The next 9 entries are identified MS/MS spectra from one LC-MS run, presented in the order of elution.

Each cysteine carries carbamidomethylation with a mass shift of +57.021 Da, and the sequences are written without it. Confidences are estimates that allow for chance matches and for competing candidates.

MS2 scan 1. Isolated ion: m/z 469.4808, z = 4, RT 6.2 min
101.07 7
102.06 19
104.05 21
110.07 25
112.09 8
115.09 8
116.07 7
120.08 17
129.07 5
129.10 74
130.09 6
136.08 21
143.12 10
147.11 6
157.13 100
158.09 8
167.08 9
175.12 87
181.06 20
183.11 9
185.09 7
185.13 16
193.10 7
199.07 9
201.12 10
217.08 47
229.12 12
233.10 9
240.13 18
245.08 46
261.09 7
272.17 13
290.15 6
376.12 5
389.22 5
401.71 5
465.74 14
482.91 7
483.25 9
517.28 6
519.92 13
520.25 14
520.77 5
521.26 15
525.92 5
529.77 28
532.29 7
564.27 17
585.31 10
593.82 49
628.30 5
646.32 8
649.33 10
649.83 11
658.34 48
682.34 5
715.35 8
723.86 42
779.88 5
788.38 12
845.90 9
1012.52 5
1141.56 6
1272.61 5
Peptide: ALDEMEKQQREQVDR
Match probability: 99%
Runners-up: -
Protein: Paraspeckle component 1 (PSPC1, Q8WXF1); Protein positions: 281-295; Taxon: Homo sapiens; Precursor neutral mass: 1873.894 Da
Assigned peaks: y1 (175.12); y2 (290.15); y3 (389.22); y4 (517.28); y5 (646.32); y6^2+ (401.71); y7^2+ (465.74); y8^2+ (529.77); y9^2+ (593.82); y10^2+ (658.34); y11^2+ (723.86); y11^3+ (482.91); y12^2+ (788.38); y12^3+ (525.92); y13^2+ (845.90); y13^3+ (564.27); b2 (185.13); y1-17 (158.09); y5-18 (628.30); y8-18^2+ (520.77); y8-17^2+ (521.26); y9-17^2+ (585.31); y10-18^2+ (649.33); y10-17^2+ (649.83); y11-17^2+ (715.35); a2 (157.13); internal LD-28 (201.12); internal DE-28 (217.08); internal LD (229.12); internal EM-28 (233.10); internal DE (245.08); internal EM (261.09); internal DEM (376.12); Imm-Q (101.07); Imm-E (102.06); Imm-M (104.05); Imm-R-17 (112.09); y11^3+ 13C (483.25)

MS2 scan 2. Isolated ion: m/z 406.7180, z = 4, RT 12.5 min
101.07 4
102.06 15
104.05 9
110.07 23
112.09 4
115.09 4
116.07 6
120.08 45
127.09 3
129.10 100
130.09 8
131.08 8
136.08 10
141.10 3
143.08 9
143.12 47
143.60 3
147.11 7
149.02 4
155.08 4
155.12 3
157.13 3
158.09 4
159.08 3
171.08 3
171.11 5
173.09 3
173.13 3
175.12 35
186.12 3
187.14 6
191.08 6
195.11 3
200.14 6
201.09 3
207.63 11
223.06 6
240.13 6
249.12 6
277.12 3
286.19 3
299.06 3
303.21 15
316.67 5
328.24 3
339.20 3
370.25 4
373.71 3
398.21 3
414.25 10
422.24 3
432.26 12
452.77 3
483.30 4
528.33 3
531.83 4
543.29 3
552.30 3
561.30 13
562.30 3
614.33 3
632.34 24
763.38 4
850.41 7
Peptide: GLKAKFESMAEEKR
Match probability: 99%
Runners-up: -
Protein: Hematopoietic lineage cell-specific protein (HCLS1, P14317); Protein positions: 237-250; Taxon: Homo sapiens; Precursor neutral mass: 1622.843 Da
Assigned peaks: y1 (175.12); y2 (303.21); y3 (432.26); y4 (561.30); y5 (632.34); y5^2+ (316.67); y6 (763.38); y7 (850.41); b2 (171.11); b4 (370.25); y1-17 (158.09); y2-17 (286.19); y2-17^2+ (143.60); y3-18 (414.25); y3-18^2+ (207.63); y4-18 (543.29); y5-18 (614.33); b3-18^2+ (141.10); b8-18^2+ (422.24); a2 (143.12); internal AE-28 (173.09); internal KA (200.14); internal AE (201.09); internal FE-28 (249.12); internal FE (277.12); internal KAK (328.24); Imm-E (102.06); Imm-M (104.05); Imm-R-17 (112.09); Imm-F (120.08)

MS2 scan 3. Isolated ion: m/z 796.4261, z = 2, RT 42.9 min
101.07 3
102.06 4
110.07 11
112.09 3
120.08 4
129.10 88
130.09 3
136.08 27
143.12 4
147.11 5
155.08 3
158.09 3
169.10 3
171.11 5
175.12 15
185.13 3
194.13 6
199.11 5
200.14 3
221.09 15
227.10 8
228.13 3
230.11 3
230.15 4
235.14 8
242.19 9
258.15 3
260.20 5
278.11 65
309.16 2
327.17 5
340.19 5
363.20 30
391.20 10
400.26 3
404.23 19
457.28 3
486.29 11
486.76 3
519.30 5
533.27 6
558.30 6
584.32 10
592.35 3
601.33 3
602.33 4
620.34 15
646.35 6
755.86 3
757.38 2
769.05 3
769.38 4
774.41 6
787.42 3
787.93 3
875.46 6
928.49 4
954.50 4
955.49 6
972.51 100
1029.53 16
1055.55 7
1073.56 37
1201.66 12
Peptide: YGGLKTPTQLEGATR
Match probability: 99%
Runners-up: -
Protein: Metastasis-associated protein MTA2 (MTA2, O94776); Protein positions: 401-415; Taxon: Homo sapiens; Precursor neutral mass: 1590.838 Da
Assigned peaks: y1 (175.12); y4 (404.23); y5 (533.27); y6 (646.35); y7 (774.41); y8 (875.46); y9 (972.51); y9^2+ (486.76); y10 (1073.56); y11 (1201.66); y11^2+ (601.33); b2 (221.09); b3 (278.11); b4 (391.20); b5 (519.30); b6 (620.34); y1-17 (158.09); y7-17 (757.38); y9-18 (954.50); y9-17 (955.49); y10-18 (1055.55); b6-18 (602.33); b9-18 (928.49); a4 (363.20); a6 (592.35); p-18^2+ (787.42); internal GL-28 (143.12); internal GL (171.11); internal TP (199.11); internal GGL (228.13); internal TQ (230.11); internal KT (230.15); internal LK (242.19); internal PTQ-18 (309.16); internal PTQ (327.17); internal GLKT (400.26); Imm-Q (101.07); Imm-E (102.06); Imm-R-17 (112.09); Imm-Y (136.08)

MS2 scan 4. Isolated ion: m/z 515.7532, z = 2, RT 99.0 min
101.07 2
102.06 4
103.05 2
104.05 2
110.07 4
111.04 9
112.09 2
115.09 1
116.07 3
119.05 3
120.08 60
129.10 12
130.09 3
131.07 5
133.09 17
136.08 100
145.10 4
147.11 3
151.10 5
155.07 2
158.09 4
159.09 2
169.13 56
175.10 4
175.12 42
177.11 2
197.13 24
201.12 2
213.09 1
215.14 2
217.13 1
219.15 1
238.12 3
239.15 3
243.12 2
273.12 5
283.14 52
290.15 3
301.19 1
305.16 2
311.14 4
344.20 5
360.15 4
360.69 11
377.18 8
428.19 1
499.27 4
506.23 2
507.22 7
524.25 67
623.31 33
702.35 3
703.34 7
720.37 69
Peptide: YFPVFSDR
Match probability: 99%
Runners-up: -
Protein: Schlafen family member 5 (SLFN5, Q08AF3); Protein positions: 377-384; Taxon: Homo sapiens; Precursor neutral mass: 1029.492 Da
Assigned peaks: y1 (175.12); y2 (290.15); y3 (377.18); y4 (524.25); y5 (623.31); y6 (720.37); y6^2+ (360.69); b2 (311.14); y1-17 (158.09); y2-17 (273.12); y3-17 (360.15); y4-18 (506.23); y4-17 (507.22); y6-18 (702.35); y6-17 (703.34); a2 (283.14); internal PV-28 (169.13); internal PV (197.13); internal FPV (344.20); Imm-R-17 (112.09); Imm-F (120.08); Imm-Y (136.08)

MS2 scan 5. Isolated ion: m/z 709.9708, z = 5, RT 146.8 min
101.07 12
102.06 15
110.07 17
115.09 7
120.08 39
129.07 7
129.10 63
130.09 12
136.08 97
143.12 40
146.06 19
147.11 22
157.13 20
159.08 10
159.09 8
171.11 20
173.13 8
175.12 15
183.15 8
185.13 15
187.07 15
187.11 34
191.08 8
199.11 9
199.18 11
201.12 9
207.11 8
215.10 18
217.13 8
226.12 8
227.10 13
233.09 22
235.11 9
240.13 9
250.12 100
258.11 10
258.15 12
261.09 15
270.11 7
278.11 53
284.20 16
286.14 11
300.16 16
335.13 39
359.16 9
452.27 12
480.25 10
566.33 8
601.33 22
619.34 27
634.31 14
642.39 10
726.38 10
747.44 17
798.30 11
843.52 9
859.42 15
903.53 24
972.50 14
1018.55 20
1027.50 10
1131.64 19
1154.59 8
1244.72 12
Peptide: NYGILADATEQVGQHKDAYQVILDGVKGGTKEK
Match probability: 90%
Runners-up: -
Protein: Apoptosis inhibitor 5 (API5, Q9BZZ5); Protein positions: 10-42; Taxon: Homo sapiens; Precursor neutral mass: 3544.818 Da
Assigned peaks: y1 (147.11); y6 (619.34); y7 (747.44); y9 (903.53); y9^2+ (452.27); y10 (1018.55); y11 (1131.64); y11^2+ (566.33); y12 (1244.72); b2 (278.11); b3 (335.13); y1-18 (129.10); y1-17 (130.09); y2-18 (258.15); y6-18 (601.33); b2-17 (261.09); a2 (250.12); internal GI-28 (143.12); internal LA-28 (157.13); internal GT (159.08); internal GI (171.11); internal LA (185.13); internal AD (187.07); internal AY-28 (207.11); internal AY (235.11); internal EQ (258.11); internal GIL (284.20); internal LDG (286.14); internal LAD (300.16); internal TEQ (359.16); Imm-Q (101.07); Imm-E (102.06); Imm-H (110.07); Imm-Y (136.08)

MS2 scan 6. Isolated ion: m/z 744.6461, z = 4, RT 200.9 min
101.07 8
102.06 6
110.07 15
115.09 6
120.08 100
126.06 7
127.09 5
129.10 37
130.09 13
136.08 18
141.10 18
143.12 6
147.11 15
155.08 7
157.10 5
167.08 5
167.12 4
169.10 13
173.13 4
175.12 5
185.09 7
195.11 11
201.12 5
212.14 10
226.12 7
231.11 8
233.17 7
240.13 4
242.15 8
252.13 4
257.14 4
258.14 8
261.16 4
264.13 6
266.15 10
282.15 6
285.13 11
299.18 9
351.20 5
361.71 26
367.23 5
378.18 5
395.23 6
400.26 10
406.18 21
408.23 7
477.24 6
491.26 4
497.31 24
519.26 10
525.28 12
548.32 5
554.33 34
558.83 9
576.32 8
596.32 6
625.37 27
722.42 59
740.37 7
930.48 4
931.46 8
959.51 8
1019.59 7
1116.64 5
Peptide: [Gln->pyro-Glu]-QFFLQFHFKMEKPPAPPSLPAGPPGVK
Match probability: 90%
Runners-up: -
Protein: Splicing factor 3A subunit 2 (SF3A2, Q15428); Protein positions: 205-231; Taxon: Homo sapiens; Precursor neutral mass: 2974.555 Da
Assigned peaks: y1 (147.11); y4 (400.26); y5 (497.31); y6 (554.33); y7 (625.37); y8 (722.42); y8^2+ (361.71); y11 (1019.59); y12 (1116.64); y12^2+ (558.83); b3 (406.18); b4 (519.26); b7 (931.46); y1-18 (129.10); y1-17 (130.09); a2 (231.11); a3 (378.18); a4 (491.26); internal GP-28 (127.09); internal PA-28 (141.10); internal GP (155.08); internal GV (157.10); internal PS-18 (167.08); internal PP-28 (167.12); internal PA (169.10); internal SL-28 (173.13); internal PS (185.09); internal PP (195.11); internal SL (201.12); internal PAG (226.12); internal FL-28 (233.17); internal EK-18 (240.13); internal LQ (242.15); internal GPP (252.13); internal FH-28 (257.14); internal EK (258.14); internal FL (261.16); internal PPS-18 (264.13); internal PPA (266.15); internal PPS (282.15); internal FH (285.13); internal PPGV (351.20); internal PPSL (395.23); internal FFL (408.23); internal PAGPPG (477.24); Imm-Q (101.07); Imm-E (102.06); Imm-H (110.07); Imm-F (120.08)
Apparently also in the isolation window: RAAPEASGTPSSDAVSRLEEEMRKLQATVQELQK (5+, m/z 743.38): b3 (299.18); b5 (525.28); b6 (596.32); b8 (740.37)

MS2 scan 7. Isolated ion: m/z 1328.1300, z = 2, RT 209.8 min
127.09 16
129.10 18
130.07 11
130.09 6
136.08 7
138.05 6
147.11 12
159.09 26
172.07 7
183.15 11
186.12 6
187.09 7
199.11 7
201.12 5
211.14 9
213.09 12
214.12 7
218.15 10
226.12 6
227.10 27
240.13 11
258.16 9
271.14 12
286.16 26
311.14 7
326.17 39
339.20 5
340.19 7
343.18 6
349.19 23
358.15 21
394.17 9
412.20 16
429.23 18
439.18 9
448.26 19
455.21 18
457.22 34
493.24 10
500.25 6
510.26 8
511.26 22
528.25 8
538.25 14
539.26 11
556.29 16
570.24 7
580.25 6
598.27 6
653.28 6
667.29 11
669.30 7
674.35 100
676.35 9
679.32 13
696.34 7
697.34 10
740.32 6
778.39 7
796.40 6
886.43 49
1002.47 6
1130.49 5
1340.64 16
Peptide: VWGNVGTVEWADPIEDPDPEVMAK isolated at M+1
Match probability: 90%
Runners-up: -
Protein: Heterogeneous nuclear ribonucleoprotein Q (SYNCRIP, O60506); Protein positions: 313-336; Taxon: Homo sapiens; Precursor neutral mass: 2654.245 Da (M+1 peak)
Assigned peaks: y1 (147.11); y2 (218.15); y3 (349.19); y4 (448.26); y6 (674.35); y8 (886.43); y12 (1340.64); b2 (286.16); b3 (343.18); b4 (457.22); b5 (556.29); y1-18 (129.10); y1-17 (130.09); y2-17 (201.12); b5-17 (539.26); b7-18 (696.34); b8-17 (796.40); a2 (258.16); a4 (429.23); internal GN (172.07); internal PI-28 (183.15); internal NV-28 (186.12); internal PE-28 (199.11); internal PI (211.14); internal DP (213.09); internal NV (214.12); internal PE (227.10); internal GNV (271.14); internal DPI (326.17); internal WGN (358.15); internal PDPE (439.18); internal DPIE (455.21); internal PEVMA (528.25); internal PDPEV (538.25); internal PIEDPD (667.29); Imm-W (159.09); b7-18 13C (697.34)

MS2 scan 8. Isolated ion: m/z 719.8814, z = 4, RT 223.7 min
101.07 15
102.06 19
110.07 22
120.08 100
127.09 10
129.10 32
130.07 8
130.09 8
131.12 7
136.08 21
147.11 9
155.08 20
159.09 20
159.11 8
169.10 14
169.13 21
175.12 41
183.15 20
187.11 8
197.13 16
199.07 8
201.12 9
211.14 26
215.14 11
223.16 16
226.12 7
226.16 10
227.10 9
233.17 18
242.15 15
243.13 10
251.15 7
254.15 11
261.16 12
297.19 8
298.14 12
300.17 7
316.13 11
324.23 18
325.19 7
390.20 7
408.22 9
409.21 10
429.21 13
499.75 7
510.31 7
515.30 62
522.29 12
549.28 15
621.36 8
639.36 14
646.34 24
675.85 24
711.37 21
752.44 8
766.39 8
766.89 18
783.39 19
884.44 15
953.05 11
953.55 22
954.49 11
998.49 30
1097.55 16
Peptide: VSEPLLWELFLQAGPVVNTHMPKDR
Match probability: 90%
Runners-up: -
Protein: Splicing factor 3B subunit 4 (SF3B4, Q15427); Protein positions: 24-48; Taxon: Homo sapiens; Precursor neutral mass: 2875.496 Da
Assigned peaks: y1 (175.12); y4 (515.30); y5 (646.34); y6 (783.39); y7 (884.44); y8 (998.49); y8^2+ (499.75); y9 (1097.55); y9^2+ (549.28); y12^2+ (675.85); y13^2+ (711.37); b2 (187.11); b8 (954.49); y14-18^2+ (766.39); y14-17^2+ (766.89); b2-18 (169.10); b3-18 (298.14); b6-18 (621.36); a2 (159.11); internal GP-28 (127.09); internal GP (155.08); internal PV-28 (169.13); internal PL-28 (183.15); internal PV (197.13); internal PL (211.14); internal EL-28 (215.14); internal AGP (226.12); internal PK (226.16); internal EP (227.10); internal LF-28 (233.17); internal LQ (242.15); internal EL (243.13); internal GPV (254.15); internal LF (261.16); internal LW (300.17); internal WE (316.13); internal PLL (324.23); internal AGPV (325.19); internal ELF (390.20); internal LWE (429.21); internal PLLW (510.31); internal PLLWEL (752.44); Imm-Q (101.07); Imm-E (102.06); Imm-H (110.07); Imm-F (120.08); Imm-W (159.09)

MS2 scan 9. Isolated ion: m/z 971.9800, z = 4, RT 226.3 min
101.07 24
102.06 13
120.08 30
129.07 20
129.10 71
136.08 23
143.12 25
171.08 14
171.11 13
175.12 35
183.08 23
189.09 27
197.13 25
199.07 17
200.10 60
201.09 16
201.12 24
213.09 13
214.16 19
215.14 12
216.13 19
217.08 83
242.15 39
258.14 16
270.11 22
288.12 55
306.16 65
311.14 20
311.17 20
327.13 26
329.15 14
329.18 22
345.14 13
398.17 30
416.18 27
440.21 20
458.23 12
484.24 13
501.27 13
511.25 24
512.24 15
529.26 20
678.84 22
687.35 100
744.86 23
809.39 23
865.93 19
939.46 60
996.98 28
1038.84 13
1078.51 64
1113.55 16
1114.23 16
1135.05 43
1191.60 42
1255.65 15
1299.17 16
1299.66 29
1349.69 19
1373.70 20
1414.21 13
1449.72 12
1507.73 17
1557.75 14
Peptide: AGISEAQLTDAETSKLIYDFIEDQGGLEAVRQEMR isolated at M+1
Match probability: 85%
Runners-up: AGISEAQ[Deamidated]LTDAETSKLIYDFIEDQGGLEAVRQEMR [5%]
Protein: Actin nucleation-promoting factor WAS (WAS, P42768); Protein positions: 274-308; Taxon: Homo sapiens; Precursor neutral mass: 3883.891 Da (M+1 peak)
Assigned peaks (first sequence): y1 (175.12); y2 (306.16); y12 (1373.70); y12^2+ (687.35); y13^2+ (744.86); y14^2+ (809.39); y15^2+ (865.93); y16^2+ (939.46); y17^2+ (996.98); y18^2+ (1078.51); y19^2+ (1135.05); y20^2+ (1191.60); y21^2+ (1255.65); y22^2+ (1299.17); y23^2+ (1349.69); y24^2+ (1414.21); y25^2+ (1449.72); y27^2+ (1557.75); y27^3+ (1038.84); b2 (129.07); b3 (242.15); b4 (329.18); b5 (458.23); b6 (529.26); y12-17^2+ (678.84); b4-18 (311.17); b5-18 (440.21); b6-18 (511.25); a2 (101.07); a3 (214.16); a6 (501.27); internal GI-28 (143.12); internal TS-18 (171.08); internal GI (171.11); internal EA-18 (183.08); internal TS (189.09); internal LT-18 (197.13); internal SE-18 (199.07); internal AQ (200.10); internal EA (201.09); internal IS (201.12); internal LT (215.14); internal SK (216.13); internal SE (217.08); internal GIS (258.14); internal SEA-18 (270.11); internal SEA (288.12); internal EAQ-18 (311.14); internal EAQ (329.15); internal SEAQ (416.18); Imm-E (102.06); Imm-F (120.08); Imm-Y (136.08); y22^2+ 13C (1299.66)

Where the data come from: The sample analysed here came from Homo sapiens. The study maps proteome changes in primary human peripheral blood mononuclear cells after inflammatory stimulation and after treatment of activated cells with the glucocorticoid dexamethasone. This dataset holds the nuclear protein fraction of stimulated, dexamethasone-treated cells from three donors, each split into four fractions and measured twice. The sample: material: peripheral blood mononuclear cells; treatment: inflammatory stimulation plus dexamethasone; extract: nuclear proteins; method: Q Exactive LC-MS/MS. The proteins were cleaved with trypsin. Fragmentation: HCD.